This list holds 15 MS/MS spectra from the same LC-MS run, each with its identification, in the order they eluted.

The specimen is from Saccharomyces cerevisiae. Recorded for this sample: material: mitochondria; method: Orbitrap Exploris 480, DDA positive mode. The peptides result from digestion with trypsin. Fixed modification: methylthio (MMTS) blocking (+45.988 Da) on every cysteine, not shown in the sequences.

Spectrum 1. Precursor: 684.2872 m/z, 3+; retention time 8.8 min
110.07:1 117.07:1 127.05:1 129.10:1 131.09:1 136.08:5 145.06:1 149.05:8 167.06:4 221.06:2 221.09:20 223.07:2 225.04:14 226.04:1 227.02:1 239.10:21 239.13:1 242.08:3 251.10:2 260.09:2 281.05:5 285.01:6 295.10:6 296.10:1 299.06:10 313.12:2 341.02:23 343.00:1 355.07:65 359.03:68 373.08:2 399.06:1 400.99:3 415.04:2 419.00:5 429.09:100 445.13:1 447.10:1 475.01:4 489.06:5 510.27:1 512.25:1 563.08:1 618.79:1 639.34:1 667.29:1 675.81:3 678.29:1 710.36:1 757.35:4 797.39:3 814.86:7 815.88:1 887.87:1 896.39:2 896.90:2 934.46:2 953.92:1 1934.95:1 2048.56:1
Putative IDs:
- GSDYDYNNSTHSAEHTPR | fairly high, 90%
Formula: C84H119N27O34
Theoretical neutral mass: 2049.8413 Da
Intensity explained: 10%
Backbone bonds with an ion: 10 of 17
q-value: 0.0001
Observed mass: 2049.840 Da
Order taken from the database: G1-S2, N8-T10, A13-E14, H15-R18
Peak identities: {"imm(H)": 110.07, "a2": 117.07, "b2-18": 127.05, "imm(Y)": 136.08, "b2": 145.06, "b3-18": 242.08, "b3": 260.09, "y4": 510.27, "y11^2": 618.79, "y12^2": 675.81, "precursor-18^3": 678.29, "y6": 710.36, "y13^2": 757.35, "y7": 797.39, "y14^2": 814.86, "y15-17^2": 887.87, "y15^2": 896.39, "y8": 934.46}

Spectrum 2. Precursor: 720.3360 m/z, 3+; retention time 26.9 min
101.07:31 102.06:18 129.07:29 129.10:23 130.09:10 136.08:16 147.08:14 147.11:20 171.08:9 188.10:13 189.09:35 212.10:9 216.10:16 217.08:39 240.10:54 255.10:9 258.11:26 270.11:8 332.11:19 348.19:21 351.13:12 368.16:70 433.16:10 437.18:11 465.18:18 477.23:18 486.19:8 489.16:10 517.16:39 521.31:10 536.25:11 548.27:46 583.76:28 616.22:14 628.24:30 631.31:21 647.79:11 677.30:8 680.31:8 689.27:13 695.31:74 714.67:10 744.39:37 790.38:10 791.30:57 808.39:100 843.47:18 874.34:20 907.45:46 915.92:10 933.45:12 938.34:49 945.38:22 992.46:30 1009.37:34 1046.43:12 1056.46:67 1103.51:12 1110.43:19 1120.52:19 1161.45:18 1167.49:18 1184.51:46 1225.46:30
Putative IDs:
- NTINHNLNDDDEDKFNLK | fairly high, 90%
Formula: C90H139N27O35
Theoretical neutral mass: 2157.9927 Da
Intensity explained: 9%
Backbone bonds with an ion: 5 of 17
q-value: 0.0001
Observed mass: 2157.986 Da
Order taken from the database: N1-T2, N4-H5, N6-K14, F15-L17
Peak identities: {"imm(E)": 102.06, "y1-18": 129.10, "y1-17": 130.09, "y1": 147.11, "a2": 188.10, "b2": 216.10, "y4": 521.31, "b6-17": 677.30, "precursor-17^3": 714.67, "y13^2": 790.38, "y15^2": 915.92}

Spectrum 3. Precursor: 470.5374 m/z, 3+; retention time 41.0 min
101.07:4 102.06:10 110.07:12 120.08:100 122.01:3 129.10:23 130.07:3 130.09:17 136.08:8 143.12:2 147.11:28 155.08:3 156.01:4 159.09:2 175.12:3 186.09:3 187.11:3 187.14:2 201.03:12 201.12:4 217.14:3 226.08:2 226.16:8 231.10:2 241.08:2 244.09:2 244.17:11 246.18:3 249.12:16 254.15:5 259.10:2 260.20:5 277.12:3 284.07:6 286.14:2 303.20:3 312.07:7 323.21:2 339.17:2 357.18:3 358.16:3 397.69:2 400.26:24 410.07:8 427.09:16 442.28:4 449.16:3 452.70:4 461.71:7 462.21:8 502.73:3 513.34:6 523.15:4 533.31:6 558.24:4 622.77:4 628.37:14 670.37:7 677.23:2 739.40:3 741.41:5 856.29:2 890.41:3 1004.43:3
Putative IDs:
- FEENCAHSWIK | high, 99%
Formula: C62H88N16O18S2
Theoretical neutral mass: 1408.5904 Da
Intensity explained: 54%
Backbone bonds with an ion: 8 of 10
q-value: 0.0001
Observed mass: 1408.590 Da
Order taken from the database: F1-E2, S8-W9
Peak identities: {"imm(E)": 102.06, "imm(H)": 110.07, "imm(F)": 120.08, "y1-18": 129.10, "y1-17": 130.09, "y1": 147.11, "imm(W)": 159.09, "int. EN-18": 226.08, "int. EE-28": 231.10, "int. EE-18": 241.08, "int. EN": 244.09, "a2": 249.12, "int. EE": 259.10, "y2": 260.20, "b2": 277.12, "y8^2": 502.73, "y4": 533.31, "y9-18^2": 558.24, "y10-18^2": 622.77, "y5": 670.37, "y6": 741.41, "y7": 890.41, "y8": 1004.43}

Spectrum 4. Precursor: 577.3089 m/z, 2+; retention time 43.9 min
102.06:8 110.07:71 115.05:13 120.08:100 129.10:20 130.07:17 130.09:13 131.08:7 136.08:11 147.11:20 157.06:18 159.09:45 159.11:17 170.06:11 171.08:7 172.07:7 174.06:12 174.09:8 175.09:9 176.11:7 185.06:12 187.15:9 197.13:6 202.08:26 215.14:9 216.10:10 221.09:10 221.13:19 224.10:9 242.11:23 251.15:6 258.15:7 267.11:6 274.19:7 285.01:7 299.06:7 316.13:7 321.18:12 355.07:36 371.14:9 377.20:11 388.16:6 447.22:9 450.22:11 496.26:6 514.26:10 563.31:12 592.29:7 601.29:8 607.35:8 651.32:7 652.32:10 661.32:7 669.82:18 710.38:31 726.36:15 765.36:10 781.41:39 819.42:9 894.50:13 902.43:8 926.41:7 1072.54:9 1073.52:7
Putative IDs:
- RLSAYLESSK | fairly high, 90%
Formula: C50H84N14O17
Theoretical neutral mass: 1152.6139 Da
Intensity explained: 11%
Backbone bonds with an ion: 4 of 9
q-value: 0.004
Observed mass: 1152.603 Da
Order taken from the database: R1-Y5
Peak identities: {"imm(E)": 102.06, "y1-18": 129.10, "y1-17": 130.09, "imm(Y)": 136.08, "y1": 147.11, "y3": 321.18, "y4": 450.22, "y5": 563.31}

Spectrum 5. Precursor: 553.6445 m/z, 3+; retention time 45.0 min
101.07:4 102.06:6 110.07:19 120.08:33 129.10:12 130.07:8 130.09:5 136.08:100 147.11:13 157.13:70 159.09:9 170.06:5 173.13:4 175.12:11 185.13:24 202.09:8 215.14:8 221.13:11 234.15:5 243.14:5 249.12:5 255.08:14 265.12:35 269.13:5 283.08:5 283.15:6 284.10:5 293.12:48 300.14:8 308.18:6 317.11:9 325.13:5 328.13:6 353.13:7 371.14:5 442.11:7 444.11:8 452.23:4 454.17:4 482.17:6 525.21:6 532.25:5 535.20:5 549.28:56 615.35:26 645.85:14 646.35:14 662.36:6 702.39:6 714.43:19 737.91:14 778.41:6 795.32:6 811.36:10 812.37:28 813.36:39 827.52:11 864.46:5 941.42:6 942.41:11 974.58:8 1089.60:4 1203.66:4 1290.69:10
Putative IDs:
- AIAISNDFISNRPIK | high, 99%
Formula: C74H123N21O22
Theoretical neutral mass: 1657.9152 Da
Intensity explained: 31%
Backbone bonds with an ion: 9 of 14
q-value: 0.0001
Observed mass: 1657.912 Da
Order taken from the database: A1-I2, S10-I14
Peak identities: {"imm(F)": 120.08, "y1-18": 129.10, "y1-17": 130.09, "y1": 147.11, "a2": 157.13, "b2": 185.13, "int. SND": 317.11, "y11^2": 645.85, "y11^2 isotope": 646.35, "y12^2": 702.39, "y6": 714.43, "y13^2": 737.91, "y7": 827.52, "y8": 974.58, "y9": 1089.60, "y10": 1203.66, "y11": 1290.69}

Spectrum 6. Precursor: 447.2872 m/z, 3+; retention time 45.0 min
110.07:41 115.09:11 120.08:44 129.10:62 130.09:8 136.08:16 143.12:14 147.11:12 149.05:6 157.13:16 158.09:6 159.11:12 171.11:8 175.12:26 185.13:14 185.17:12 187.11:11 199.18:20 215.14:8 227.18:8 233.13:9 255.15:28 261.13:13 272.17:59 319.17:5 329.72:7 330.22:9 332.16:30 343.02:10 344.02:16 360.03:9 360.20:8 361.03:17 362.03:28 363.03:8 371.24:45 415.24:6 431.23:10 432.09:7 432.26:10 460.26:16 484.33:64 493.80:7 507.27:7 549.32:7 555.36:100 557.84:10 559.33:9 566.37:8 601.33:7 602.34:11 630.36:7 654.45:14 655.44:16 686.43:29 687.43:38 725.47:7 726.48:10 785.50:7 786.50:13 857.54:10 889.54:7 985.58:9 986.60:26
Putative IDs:
- ILKPYAVALVPR | high, 99%
Formula: C65H110N16O14
Theoretical neutral mass: 1338.8387 Da
Intensity explained: 43%
Backbone bonds with an ion: 9 of 11
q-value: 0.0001
Observed mass: 1338.840 Da
Order taken from the database: P4-Y5
Peak identities: {"imm(Y)": 136.08, "y1-17": 158.09, "y1": 175.12, "a2": 199.18, "b2": 227.18, "y2-17": 255.15, "y2": 272.17, "int. PYA": 332.16, "y3": 371.24, "int. PYAV": 431.23, "int. KPYA": 460.26, "y4": 484.33, "y5": 555.36, "b6": 686.43, "y7": 725.47, "b7": 785.50, "y9": 985.58}

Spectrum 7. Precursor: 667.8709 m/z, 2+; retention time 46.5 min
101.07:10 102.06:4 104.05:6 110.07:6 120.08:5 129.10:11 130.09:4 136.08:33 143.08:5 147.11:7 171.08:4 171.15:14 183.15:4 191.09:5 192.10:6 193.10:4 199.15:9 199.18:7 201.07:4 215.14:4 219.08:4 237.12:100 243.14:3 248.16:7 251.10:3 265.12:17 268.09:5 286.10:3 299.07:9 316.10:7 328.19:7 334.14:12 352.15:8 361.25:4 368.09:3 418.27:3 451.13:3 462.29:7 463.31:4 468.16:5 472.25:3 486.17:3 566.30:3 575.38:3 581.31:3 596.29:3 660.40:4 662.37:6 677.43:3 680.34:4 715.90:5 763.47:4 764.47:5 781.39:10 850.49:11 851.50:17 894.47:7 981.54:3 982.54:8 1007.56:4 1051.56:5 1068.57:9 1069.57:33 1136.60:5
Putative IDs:
- VVELLTNGTNFK | fairly high, 90%
Formula: C60H99N15O19
Theoretical neutral mass: 1333.7242 Da
Intensity explained: 18%
Backbone bonds with an ion: 7 of 11
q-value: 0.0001
Observed mass: 1333.727 Da
Order taken from the database: G8-F11
Peak identities: {"imm(E)": 102.06, "imm(F)": 120.08, "y1-18": 129.10, "y1-17": 130.09, "y1": 147.11, "a2": 171.15, "b2": 199.15, "b3": 328.19, "y5": 566.30, "y6": 680.34, "y7": 781.39, "y8": 894.47, "y9": 1007.56, "y10": 1136.60}

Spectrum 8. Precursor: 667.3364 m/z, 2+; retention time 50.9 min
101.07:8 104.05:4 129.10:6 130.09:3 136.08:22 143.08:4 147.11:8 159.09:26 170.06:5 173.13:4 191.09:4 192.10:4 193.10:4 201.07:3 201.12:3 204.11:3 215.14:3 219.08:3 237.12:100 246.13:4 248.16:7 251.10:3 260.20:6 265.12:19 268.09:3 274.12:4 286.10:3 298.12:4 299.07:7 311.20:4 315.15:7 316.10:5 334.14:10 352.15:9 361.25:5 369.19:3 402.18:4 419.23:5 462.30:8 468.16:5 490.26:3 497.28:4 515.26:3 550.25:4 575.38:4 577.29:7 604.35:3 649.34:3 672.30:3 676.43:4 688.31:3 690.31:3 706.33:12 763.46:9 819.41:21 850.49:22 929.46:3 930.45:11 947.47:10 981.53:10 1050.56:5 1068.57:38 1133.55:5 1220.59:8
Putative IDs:
- ISWQIESDDLK | high, 99%
Formula: C59H92N14O21
Theoretical neutral mass: 1332.6561 Da
Intensity explained: 29%
Backbone bonds with an ion: 9 of 10
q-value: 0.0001
Observed mass: 1332.658 Da
Order taken from the database: none
Peak identities: {"imm(Q)": 101.07, "y1-18": 129.10, "y1-17": 130.09, "y1": 147.11, "imm(W)": 159.09, "a2": 173.13, "b2": 201.12, "y2": 260.20, "b3-18": 369.19, "int. SWQ": 402.18, "y4": 490.26, "b4": 515.26, "y5": 577.29, "y6-18": 688.31, "y6": 706.33, "y7": 819.41, "y8-18": 929.46, "y8-17": 930.45, "y8": 947.47, "y9": 1133.55, "y10": 1220.59}

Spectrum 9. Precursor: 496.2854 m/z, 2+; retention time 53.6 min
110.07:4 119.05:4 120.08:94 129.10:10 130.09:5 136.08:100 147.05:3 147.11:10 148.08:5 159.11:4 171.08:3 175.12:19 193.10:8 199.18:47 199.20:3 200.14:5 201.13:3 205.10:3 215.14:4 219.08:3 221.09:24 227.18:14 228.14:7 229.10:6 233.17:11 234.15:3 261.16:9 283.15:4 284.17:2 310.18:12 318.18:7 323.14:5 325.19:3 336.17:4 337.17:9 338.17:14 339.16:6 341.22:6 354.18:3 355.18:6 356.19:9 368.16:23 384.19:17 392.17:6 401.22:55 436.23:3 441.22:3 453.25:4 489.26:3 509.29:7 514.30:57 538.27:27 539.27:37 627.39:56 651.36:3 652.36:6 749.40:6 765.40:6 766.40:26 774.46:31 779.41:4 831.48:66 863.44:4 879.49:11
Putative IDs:
- LLNLPMYK | high, 99%
Formula: C47H78N10O11S
Theoretical neutral mass: 990.5572 Da
Intensity explained: 26%
Backbone bonds with an ion: 6 of 7
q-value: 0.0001
Observed mass: 990.556 Da
Order taken from the database: none
Peak identities: {"y1-18": 129.10, "y1-17": 130.09, "imm(Y)": 136.08, "y1": 147.11, "a2": 199.18, "b2": 227.18, "y2": 310.18, "int. NLP": 325.19, "b3": 341.22, "int. PMY": 392.17, "y3": 441.22, "y4": 538.27, "y5": 651.36, "y6": 765.40}

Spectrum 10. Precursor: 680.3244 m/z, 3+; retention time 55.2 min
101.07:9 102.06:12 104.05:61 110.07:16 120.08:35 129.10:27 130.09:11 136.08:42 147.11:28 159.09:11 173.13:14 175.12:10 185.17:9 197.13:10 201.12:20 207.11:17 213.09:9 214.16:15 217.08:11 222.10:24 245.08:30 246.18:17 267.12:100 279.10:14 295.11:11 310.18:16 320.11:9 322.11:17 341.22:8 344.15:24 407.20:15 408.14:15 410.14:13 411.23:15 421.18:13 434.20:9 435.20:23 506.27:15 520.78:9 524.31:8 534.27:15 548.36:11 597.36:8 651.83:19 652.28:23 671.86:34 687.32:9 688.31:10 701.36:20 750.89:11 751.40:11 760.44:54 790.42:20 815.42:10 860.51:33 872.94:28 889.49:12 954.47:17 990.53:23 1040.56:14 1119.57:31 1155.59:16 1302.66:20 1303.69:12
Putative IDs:
- MYDEVVFDHLHEITYK | high, 99%
Formula: C94H135N21O28S
Theoretical neutral mass: 2037.9506 Da
Intensity explained: 55%
Backbone bonds with an ion: 13 of 15
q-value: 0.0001
Observed mass: 2037.951 Da
Order taken from the database: H9-L10, H11-E12
Peak identities: {"imm(E)": 102.06, "imm(M)": 104.05, "imm(H)": 110.07, "imm(F)": 120.08, "y1-18": 129.10, "y1-17": 130.09, "imm(Y)": 136.08, "y1": 147.11, "int. DE-28": 217.08, "int. DE": 245.08, "a2": 267.12, "int. YD": 279.10, "b2": 295.11, "y2": 310.18, "int. DEV": 344.15, "int. YDE": 408.14, "b3": 410.14, "y3": 411.23, "y8^2": 520.78, "y4": 524.31, "y10^2": 651.83, "y11^2": 701.36, "y12^2": 750.89, "y6": 790.42, "y13^2": 815.42, "y14^2": 872.94, "y15^2": 954.47, "y8": 1040.56, "y9": 1155.59, "y10": 1302.66}

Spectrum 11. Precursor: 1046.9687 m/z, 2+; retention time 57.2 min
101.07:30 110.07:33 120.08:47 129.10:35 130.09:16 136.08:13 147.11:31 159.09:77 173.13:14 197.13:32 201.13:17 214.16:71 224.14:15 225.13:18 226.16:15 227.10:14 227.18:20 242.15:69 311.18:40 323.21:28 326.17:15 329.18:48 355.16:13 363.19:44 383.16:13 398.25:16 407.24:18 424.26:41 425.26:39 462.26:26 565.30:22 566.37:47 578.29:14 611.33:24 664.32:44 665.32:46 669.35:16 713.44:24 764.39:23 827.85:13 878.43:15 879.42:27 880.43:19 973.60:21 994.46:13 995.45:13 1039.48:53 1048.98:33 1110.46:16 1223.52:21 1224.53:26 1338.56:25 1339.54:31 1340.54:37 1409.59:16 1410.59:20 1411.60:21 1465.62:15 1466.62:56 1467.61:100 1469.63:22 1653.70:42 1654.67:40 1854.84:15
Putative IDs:
- QLSLWGADNDDDVSDVTDK | fairly high, 90%
Formula: C87H133N23O37
Theoretical neutral mass: 2091.9233 Da
Intensity explained: 32%
Backbone bonds with an ion: 6 of 18
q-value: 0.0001
Observed mass: 2091.923 Da
Order taken from the database: Q1-L2, L4-V13, S14-D15, T17-D18
Peak identities: {"a1": 101.07, "y1-18": 129.10, "y1-17": 130.09, "y1": 147.11, "imm(W)": 159.09, "a2": 214.16, "b2-18": 224.14, "b2-17": 225.13, "b2": 242.15, "b3-18": 311.18, "b3": 329.18, "y3": 363.19, "b4-18": 424.26, "y4": 462.26, "y6": 664.32}

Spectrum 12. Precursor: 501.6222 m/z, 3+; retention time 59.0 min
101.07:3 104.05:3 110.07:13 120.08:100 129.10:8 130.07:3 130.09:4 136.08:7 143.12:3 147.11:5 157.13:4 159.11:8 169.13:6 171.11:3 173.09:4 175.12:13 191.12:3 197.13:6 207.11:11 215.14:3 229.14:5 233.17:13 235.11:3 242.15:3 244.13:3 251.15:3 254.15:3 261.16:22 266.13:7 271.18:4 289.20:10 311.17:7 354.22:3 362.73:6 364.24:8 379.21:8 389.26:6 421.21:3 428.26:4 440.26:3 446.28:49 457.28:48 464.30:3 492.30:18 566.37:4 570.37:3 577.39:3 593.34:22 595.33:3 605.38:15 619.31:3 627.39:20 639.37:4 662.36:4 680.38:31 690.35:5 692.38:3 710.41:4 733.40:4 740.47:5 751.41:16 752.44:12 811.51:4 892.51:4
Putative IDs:
- ILHQIFASFGTIR | high, 99%
Formula: C71H111N19O17
Theoretical neutral mass: 1501.8405 Da
Intensity explained: 58%
Backbone bonds with an ion: 8 of 12
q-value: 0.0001
Observed mass: 1501.845 Da
Order taken from the database: I1-H3, G10-I12
Peak identities: {"imm(Q)": 101.07, "imm(H)": 110.07, "imm(F)": 120.08, "y1": 175.12, "int. TI-18": 197.13, "int. SF-28": 207.11, "int. TI": 215.14, "int. SF": 235.11, "int. QI": 242.15, "int. LH": 251.15, "int. HQ": 266.13, "y2-17": 271.18, "b3": 364.24, "int. LHQ": 379.21, "y4-18": 428.26, "y4": 446.28, "a4": 464.30, "b4": 492.30, "a5": 577.39, "y5": 593.34, "b5": 605.38, "y6-18": 662.36, "y6": 680.38, "y7-18": 733.40, "y7": 751.41, "b8-18": 892.51}

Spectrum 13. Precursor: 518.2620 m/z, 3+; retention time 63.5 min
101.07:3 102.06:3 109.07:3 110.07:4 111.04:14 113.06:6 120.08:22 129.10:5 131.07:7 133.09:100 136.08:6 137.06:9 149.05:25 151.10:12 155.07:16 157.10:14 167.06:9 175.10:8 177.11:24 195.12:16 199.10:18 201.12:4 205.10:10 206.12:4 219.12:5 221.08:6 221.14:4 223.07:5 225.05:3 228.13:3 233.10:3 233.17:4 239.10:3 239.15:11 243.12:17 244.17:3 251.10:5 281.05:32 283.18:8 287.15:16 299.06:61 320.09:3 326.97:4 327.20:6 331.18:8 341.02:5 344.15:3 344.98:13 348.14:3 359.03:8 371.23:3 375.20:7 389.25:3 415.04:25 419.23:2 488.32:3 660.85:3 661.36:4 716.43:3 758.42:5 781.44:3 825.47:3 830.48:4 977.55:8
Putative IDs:
- TMDDIFNDIVNKK | fairly high, 90%
Formula: C67H109N17O23S
Theoretical neutral mass: 1551.7603 Da
Intensity explained: 10%
Backbone bonds with an ion: 6 of 12
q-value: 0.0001
Observed mass: 1551.764 Da
Order taken from the database: T1-M2, D3-I5, D8-I9, N11-K13
Peak identities: {"imm(F)": 120.08, "y1-18": 129.10, "a2": 205.10, "b2": 233.10, "y3": 389.25, "y4": 488.32, "y11^2": 660.85, "y6": 716.43, "y7": 830.48, "y8": 977.55}

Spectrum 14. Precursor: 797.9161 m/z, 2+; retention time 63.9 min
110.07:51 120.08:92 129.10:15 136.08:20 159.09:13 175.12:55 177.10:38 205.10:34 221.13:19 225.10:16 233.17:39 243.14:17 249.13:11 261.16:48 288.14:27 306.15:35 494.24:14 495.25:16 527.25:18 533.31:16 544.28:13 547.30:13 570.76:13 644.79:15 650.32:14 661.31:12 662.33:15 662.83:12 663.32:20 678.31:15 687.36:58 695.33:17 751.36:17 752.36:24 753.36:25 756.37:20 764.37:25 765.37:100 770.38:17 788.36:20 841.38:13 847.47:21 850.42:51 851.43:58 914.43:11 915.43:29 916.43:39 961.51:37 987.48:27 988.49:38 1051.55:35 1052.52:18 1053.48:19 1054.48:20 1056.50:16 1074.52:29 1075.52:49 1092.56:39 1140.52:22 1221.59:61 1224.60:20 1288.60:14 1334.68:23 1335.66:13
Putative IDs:
- FLIEMNSNISSIAR | high, 99%
Formula: C69H115N19O22S
Theoretical neutral mass: 1593.8185 Da
Intensity explained: 27%
Backbone bonds with an ion: 7 of 13
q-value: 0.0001
Observed mass: 1593.818 Da
Order taken from the database: F1-L2, S7-I9, S10-A13
Peak identities: {"imm(F)": 120.08, "y1": 175.12, "a2": 233.17, "b2": 261.16, "y5": 533.31, "y8": 847.47, "y9": 961.51, "y10-17": 1075.52, "y10": 1092.56, "y11": 1221.59, "y12": 1334.68}

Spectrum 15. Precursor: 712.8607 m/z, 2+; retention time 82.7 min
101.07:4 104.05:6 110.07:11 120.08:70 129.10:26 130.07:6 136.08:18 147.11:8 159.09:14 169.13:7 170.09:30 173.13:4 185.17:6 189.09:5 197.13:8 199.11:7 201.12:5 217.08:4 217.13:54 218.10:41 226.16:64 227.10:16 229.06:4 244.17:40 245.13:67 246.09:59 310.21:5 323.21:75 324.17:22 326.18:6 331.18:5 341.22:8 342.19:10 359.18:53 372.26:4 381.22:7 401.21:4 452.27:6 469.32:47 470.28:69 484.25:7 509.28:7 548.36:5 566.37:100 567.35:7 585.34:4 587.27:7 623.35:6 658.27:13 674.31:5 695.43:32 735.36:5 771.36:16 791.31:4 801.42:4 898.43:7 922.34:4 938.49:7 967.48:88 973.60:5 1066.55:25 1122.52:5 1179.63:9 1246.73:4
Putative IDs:
- NMIVPVLCGASFK | high, 99%
Formula: C63H105N15O16S3
Theoretical neutral mass: 1423.7026 Da
Intensity explained: 36%
Backbone bonds with an ion: 8 of 12
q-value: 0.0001
Observed mass: 1423.707 Da
Order taken from the database: N1-M2, P5-V6, G9-A10, S11-F12
Peak identities: {"imm(M)": 104.05, "imm(F)": 120.08, "y1-18": 129.10, "y1": 147.11, "a2": 218.10, "b2-17": 229.06, "b2": 246.09, "int. IVP": 310.21, "a3": 331.18, "b3": 359.18, "y3": 381.22, "y9^2": 484.25, "y5": 509.28, "int. PVLCGA": 587.27, "y6": 658.27, "y7": 771.36, "y9": 967.48, "y10": 1066.55, "y11": 1179.63}